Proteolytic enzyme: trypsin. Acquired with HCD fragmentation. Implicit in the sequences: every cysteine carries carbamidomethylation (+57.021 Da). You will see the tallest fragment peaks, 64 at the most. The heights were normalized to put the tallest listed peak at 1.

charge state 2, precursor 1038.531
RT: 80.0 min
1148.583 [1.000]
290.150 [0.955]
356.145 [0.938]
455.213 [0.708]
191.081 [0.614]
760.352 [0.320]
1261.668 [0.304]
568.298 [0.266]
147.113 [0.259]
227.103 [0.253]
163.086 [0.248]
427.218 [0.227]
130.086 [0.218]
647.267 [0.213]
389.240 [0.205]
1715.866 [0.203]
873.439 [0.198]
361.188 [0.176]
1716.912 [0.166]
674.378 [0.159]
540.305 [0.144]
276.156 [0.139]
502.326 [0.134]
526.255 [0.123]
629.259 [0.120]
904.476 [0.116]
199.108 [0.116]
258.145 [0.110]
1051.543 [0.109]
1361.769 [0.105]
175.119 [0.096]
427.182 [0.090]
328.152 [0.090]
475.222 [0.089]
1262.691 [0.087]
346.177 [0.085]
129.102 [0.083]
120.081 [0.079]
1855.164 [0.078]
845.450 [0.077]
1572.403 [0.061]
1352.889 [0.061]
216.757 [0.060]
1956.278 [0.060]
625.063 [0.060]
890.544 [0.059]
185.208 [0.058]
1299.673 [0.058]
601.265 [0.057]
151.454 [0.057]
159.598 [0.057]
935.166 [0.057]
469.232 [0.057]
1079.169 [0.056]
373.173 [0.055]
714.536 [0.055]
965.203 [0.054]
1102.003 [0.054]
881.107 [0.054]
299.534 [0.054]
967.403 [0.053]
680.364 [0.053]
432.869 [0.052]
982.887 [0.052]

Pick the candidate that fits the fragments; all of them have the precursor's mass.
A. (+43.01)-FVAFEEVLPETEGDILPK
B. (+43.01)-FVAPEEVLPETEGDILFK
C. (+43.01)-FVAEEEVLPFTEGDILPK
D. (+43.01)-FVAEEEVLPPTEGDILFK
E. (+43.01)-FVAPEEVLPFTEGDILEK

Answer: E
In terms of matched b and y ions, the counts are 5 for A, 8 for B, 5 for C, 5 for D and 12 for E.

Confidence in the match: almost certain, 99%
Peak assignments: [(120.081, "F immonium"), (129.102, "y1-H2O"), (130.086, "y1-NH3"), (147.113, "y1"), (163.086, "a1"), (191.081, "b1"), (199.108, "internal PE-CO"), (227.103, "internal PE"), (258.145, "y2-H2O"), (276.156, "y2"), (290.150, "b2"), (346.177, "internal PFT"), (356.145, "internal PEE"), (361.188, "b3"), (389.240, "y3"), (427.182, "internal APEE"), (455.213, "internal PEEV"), (475.222, "internal PFTE"), (502.326, "y4"), (568.298, "internal PEEVL"), (647.267, "internal PFTEGD"), (674.378, "y6"), (1051.543, "y9"), (1148.583, "y10"), (1261.668, "y11"), (1715.866, "y15")]